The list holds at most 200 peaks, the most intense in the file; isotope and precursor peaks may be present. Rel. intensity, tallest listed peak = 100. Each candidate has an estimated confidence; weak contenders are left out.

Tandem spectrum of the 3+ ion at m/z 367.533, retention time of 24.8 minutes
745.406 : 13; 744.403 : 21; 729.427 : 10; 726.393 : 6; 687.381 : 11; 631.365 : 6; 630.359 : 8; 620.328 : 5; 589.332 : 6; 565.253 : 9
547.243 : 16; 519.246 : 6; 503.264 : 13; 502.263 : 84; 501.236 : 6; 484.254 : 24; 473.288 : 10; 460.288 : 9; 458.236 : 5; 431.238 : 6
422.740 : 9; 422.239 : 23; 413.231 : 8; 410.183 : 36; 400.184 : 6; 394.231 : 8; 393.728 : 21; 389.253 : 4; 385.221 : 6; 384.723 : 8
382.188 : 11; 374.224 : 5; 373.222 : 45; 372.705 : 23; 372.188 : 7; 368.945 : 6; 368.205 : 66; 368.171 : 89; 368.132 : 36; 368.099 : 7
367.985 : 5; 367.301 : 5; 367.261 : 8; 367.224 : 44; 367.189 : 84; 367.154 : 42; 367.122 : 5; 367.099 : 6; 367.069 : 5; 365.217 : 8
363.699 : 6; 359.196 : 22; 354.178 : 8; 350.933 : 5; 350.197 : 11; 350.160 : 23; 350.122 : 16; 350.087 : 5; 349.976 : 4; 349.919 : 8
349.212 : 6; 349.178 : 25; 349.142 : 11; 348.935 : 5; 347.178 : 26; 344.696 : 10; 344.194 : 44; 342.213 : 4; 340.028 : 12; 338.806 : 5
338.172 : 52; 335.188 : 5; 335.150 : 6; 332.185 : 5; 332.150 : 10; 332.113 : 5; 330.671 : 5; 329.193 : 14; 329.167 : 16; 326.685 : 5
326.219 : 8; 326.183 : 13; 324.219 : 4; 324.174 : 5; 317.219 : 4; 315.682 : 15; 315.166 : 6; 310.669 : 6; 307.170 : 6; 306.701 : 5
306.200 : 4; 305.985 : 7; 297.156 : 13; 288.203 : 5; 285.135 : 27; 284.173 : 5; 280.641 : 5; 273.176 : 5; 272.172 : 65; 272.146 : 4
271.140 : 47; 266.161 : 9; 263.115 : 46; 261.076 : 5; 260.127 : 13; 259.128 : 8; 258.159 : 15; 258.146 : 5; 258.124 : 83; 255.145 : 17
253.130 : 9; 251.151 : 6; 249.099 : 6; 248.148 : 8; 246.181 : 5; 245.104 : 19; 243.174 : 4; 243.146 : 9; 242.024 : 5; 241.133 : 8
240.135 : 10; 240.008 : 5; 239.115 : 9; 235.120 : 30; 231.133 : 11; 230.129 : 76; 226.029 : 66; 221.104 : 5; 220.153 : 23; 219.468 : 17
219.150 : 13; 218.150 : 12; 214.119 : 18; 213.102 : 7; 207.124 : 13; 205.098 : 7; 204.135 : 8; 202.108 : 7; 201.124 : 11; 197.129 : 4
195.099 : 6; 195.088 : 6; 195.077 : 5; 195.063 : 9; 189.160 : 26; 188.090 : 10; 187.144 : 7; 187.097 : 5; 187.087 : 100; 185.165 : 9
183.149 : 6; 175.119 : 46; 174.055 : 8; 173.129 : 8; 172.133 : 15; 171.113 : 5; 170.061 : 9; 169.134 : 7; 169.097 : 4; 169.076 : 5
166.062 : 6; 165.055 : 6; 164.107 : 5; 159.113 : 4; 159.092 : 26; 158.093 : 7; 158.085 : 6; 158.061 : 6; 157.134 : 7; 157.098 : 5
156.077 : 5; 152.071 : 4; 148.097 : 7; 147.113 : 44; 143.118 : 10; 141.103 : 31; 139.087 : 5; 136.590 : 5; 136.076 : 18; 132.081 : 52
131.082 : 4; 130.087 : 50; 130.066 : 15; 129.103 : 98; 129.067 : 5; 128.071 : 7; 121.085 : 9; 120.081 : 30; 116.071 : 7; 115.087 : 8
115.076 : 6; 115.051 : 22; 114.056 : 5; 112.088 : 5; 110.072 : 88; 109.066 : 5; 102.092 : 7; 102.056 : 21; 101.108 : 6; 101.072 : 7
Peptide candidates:
#1 AWVK[+114.0429]ETPR (99%)
Monoisotopic mass: 1099.5774 Da
Bonds covered: 6 of 7
From protein: DNA-directed RNA polymerase I subunit RPA1 (POLR1A, O95602)
Protein positions: 715-722
Measured neutral mass: 1099.577 Da
Residues the ladder does not order: A1-W2
Explained peaks: 102.056 is immonium E, 112.088 is immonium R-NH3, 136.590 is y2++, 158.093 is y1-NH3+, 159.092 is immonium W, 175.119 is y1+, 230.129 is a2+, 231.133 is a2+ isotope, 255.145 is y2-NH3+, 258.124 is b2+, 259.128 is b2+ isotope, 272.172 is y2+, 273.176 is y2+ isotope, 363.699 is y5-H2O++, 372.705 is y5++, 373.222 is y3+, 374.224 is y3+ isotope, 413.231 is y6-H2O++, 422.239 is y6++, 422.740 is y6++ isotope, 484.254 is y4-H2O+, 502.263 is y4+, 503.264 is y4+ isotope, 726.393 is y5-H2O+, 744.403 is y5+, 745.406 is y5+ isotope

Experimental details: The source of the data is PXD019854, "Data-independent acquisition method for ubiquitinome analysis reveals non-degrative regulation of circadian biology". Species: Homo sapiens. Sample details: strain: U2OS; material: cells; treatment: MG132 (proteasome inhibitor); dose: 10 µM; time: 4 h; medium: DMEM with 10% fetal bovine serum; extract: diGly (K-ε-GG) antibody enrichment; fraction: pool P2. The digesting enzyme was trypsin. Fragmentation: HCD; instrument: Q Exactive.